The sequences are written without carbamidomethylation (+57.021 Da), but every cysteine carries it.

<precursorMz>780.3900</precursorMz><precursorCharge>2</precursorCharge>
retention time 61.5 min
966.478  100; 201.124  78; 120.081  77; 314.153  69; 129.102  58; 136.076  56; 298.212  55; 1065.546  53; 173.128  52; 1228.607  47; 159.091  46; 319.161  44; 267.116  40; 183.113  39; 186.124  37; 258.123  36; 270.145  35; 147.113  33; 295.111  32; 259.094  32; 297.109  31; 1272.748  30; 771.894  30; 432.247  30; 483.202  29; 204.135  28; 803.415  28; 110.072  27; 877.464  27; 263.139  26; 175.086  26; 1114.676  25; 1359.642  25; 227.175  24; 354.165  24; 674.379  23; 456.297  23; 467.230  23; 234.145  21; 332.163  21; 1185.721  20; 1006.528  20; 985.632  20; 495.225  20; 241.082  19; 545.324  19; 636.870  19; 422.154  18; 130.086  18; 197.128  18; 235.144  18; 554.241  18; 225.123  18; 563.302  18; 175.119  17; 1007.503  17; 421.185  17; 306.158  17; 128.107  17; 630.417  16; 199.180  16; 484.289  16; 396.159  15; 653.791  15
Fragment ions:
y1 +K	147.113
y2 +G	204.135
y3 +N[Deamidated]	319.161
y4 +I	432.247
y5 +I	545.324
y6 +E	674.379
y7 +E	803.415
y8 +Y	966.478
y9 +V	1065.546
y10 +Y	1228.607
y11 +M	1359.642
b2 +VT	201.124
b3 +M	332.163
b4 +Y	495.225
y1-H2O	129.102
y1-NH3	130.086
y2-H2O	186.124
b2-H2O	183.113
b3-H2O	314.153
a2	173.128
a4	467.230
internal TMY	396.159
internal YEE	422.154
imm. Y	136.076
Peptide call: VTMYVYEEIIN[Deamidated]GK, probability 99%
Modified residues: deamidation on N11 | Calculated monoisotopic mass: 1558.7589 Da | Precursor mass error: +4.2 ppm | Share of listed intensity explained: 47% | Bond coverage: 11 of 12 | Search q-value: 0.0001 | Source protein: Glycerol-3-phosphate dehydrogenase [NAD(+)] (PSYICH_LOCUS12069, A0A9P0GG49) | Measured neutral mass: 1558.765 Da | Residues the ladder does not order: V1-T2

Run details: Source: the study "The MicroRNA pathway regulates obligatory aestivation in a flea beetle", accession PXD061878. Organism: Psylliodes chrysocephalus. Conditions of this sample: material: whole body, adult females (pool of 4). Protease for the digest: trypsin. Instrument: Q Exactive, HCD.